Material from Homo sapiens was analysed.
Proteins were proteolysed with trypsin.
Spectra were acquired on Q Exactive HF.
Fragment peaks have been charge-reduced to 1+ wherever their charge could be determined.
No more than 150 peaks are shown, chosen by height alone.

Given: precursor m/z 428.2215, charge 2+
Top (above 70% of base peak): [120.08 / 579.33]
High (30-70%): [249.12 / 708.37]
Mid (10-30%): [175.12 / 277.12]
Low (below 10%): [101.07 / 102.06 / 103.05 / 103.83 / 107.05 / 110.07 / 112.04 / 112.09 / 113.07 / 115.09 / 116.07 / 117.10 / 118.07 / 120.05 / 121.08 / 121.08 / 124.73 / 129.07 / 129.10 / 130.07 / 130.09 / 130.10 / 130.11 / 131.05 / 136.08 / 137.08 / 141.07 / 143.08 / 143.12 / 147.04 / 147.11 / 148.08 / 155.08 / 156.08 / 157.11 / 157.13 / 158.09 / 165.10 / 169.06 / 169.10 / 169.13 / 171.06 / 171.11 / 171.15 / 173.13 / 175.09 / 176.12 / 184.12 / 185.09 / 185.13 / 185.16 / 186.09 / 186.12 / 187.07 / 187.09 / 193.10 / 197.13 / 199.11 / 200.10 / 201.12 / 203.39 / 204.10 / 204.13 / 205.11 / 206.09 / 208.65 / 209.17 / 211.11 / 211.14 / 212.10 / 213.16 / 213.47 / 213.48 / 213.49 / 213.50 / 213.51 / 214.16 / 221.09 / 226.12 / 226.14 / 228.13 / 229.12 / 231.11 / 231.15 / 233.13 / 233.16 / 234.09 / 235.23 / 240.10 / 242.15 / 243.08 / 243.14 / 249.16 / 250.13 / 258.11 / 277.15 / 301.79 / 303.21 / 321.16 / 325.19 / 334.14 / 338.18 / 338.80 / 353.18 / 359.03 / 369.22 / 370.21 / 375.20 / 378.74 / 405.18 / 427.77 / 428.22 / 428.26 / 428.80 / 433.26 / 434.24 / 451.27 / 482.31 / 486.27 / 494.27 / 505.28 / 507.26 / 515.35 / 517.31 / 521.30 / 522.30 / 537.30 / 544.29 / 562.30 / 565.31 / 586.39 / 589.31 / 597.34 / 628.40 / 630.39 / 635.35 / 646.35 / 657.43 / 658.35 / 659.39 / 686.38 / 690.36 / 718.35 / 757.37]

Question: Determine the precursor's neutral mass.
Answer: (m/z − 1.00728) × 2 = 854.428 Da.

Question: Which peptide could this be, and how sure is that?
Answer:
  FEGAIYR (confidence 99%)

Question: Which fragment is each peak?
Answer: 175.12 [y(1)], 338.18 [y(2)], 451.27 [y(3)], 522.30 [y(4)], 579.33 [y(5)], 708.37 [y(6)], 277.12 [b(2)], 334.14 [b(3)], 405.18 [b(4)], 157.11 [y(1)-H2O], 158.09 [y(1)-NH3], 321.16 [y(2)-NH3], 433.26 [y(3)-H2O], 434.24 [y(3)-NH3], 505.28 [y(4)-NH3], 562.30 [y(5)-NH3], 690.36 [y(6)-H2O], 249.12 [a(2)], 428.22 [precursor++], 101.07 [GA-CO internal], 129.07 [GA internal], 157.13 [AI-CO internal], 169.06 [EG-H2O internal], 185.13 [AI internal], 187.07 [EG internal], 240.10 [EGA-H2O internal], 242.15 [GAI internal], 258.11 [EGA internal], 102.06 [imm. E], 112.09 [imm. R-NH3], 120.08 [imm. F], 136.08 [imm. Y], 121.08 [imm. F M+1], 137.08 [imm. Y M+1], 176.12 [y(1) M+1], 250.13 [a(2) M+1]